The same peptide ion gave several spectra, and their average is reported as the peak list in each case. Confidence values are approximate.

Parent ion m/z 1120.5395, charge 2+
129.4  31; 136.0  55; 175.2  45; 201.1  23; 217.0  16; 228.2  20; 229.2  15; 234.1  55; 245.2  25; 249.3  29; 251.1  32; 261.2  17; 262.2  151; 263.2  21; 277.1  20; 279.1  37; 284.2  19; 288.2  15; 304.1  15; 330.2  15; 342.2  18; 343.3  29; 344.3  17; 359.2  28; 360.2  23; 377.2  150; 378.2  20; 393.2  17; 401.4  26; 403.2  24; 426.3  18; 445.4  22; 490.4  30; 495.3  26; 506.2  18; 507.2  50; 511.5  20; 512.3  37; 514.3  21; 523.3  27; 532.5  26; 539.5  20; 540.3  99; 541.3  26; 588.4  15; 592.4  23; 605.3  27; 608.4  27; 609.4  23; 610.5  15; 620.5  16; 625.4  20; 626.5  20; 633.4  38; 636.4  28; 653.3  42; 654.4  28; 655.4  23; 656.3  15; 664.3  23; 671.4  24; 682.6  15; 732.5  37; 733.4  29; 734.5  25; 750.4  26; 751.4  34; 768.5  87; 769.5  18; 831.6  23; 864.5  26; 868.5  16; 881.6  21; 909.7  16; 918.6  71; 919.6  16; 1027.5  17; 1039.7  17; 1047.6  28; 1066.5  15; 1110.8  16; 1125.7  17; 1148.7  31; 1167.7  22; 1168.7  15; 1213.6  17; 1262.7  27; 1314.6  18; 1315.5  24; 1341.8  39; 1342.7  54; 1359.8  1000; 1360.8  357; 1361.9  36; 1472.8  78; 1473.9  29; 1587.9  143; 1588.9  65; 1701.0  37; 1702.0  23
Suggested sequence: NFDYIDIPNTESVVTEVER (prob. 99%)
Molecular formula: C98H150N24O36; Theoretical neutral mass: 2239.0645 Da; Bond coverage: 16 of 18; Order taken from the database: N1-F2, V17-E18
Assignments:
  175.2 y(1)+
  234.1 a(2)+
  245.2 b(2)-NH3+
  262.2 b(2)+
  359.2 b(3)-H2O+
  377.2 b(3)+
  378.2 b(3)+ isotope
  403.2 y(3)+
  512.3 a(4)+
  514.3 y(4)-H2O+
  523.3 b(4)-NH3+
  532.5 y(4)+
  540.3 b(4)+
  541.3 b(4)+ isotope
  625.4 a(5)+
  633.4 y(5)+
  636.4 b(5)-NH3+
  653.3 b(5)+
  732.5 y(6)+
  750.4 b(6)-H2O+
  751.4 b(6)-NH3+
  768.5 b(6)+
  769.5 b(6)+ isotope
  831.6 y(7)+
  864.5 b(7)-NH3+
  881.6 b(7)+
  918.6 y(8)+
  919.6 y(8)+ isotope
  1047.6 y(9)+
  1148.7 y(10)+
  1262.7 y(11)+
  1341.8 y(12)-H2O+
  1342.7 y(12)-NH3+
  1359.8 y(12)+
  1360.8 y(12)+ isotope
  1472.8 y(13)+
  1473.9 y(13)+ isotope
  1587.9 y(14)+
  1588.9 y(14)+ isotope
  1701.0 y(15)+
  1702.0 y(15)+ isotope

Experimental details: Sample from Zea mays. Precursors were fragmented using HCD. Expect fragment mass errors of up to 0.5 m/z.